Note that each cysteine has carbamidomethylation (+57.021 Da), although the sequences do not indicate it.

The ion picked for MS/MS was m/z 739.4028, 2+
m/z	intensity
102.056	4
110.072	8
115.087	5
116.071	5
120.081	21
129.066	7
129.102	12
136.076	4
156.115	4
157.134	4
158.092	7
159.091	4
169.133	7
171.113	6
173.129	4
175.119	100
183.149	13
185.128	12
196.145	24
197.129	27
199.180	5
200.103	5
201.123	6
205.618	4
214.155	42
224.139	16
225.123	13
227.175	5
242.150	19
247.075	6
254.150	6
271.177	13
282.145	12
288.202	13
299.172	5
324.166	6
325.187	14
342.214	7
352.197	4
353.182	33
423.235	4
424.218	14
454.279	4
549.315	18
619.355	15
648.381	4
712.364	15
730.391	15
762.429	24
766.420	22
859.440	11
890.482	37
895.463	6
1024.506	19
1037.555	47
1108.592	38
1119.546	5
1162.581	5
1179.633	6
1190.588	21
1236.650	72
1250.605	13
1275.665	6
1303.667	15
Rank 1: QLGAAFQNVNFLR
Conf.: 99%
PTMs: none
Calculated monoisotopic mass: 1476.7837 Da
Error: +4.9 ppm
Bonds covered: 10 of 12
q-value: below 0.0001
Observed mass: 1476.791 Da
Residues whose order the peaks leave open: Q1-L2, N10-F11
Peak identities:
175.119 → y1
288.202 → y2
549.315 → y4
648.381 → y5
762.429 → y6
890.482 → y7
1037.555 → y8
1108.592 → y9
1179.633 → y10
1236.650 → y11
242.150 → b2
299.172 → b3
1190.588 → b11
1303.667 → b12
158.092 → y1-NH3
224.139 → b2-H2O
225.123 → b2-NH3
282.145 → b3-NH3
352.197 → b4-H2O
353.182 → b4-NH3
423.235 → b5-H2O
424.218 → b5-NH3
214.155 → a2
271.177 → a3
730.391 → parent-H2O 2+
129.066 → internal GA
171.113 → internal LG
200.103 → internal GAA
120.081 → F immonium

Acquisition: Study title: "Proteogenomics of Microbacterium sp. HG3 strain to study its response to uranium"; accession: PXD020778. The analysed material came from Microbacterium sp. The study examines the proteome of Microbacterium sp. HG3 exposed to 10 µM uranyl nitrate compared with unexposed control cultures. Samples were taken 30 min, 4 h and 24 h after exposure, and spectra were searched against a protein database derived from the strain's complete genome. Conditions of this sample: strain: HG3. Digest: trypsin. Instrument | Q Exactive HF.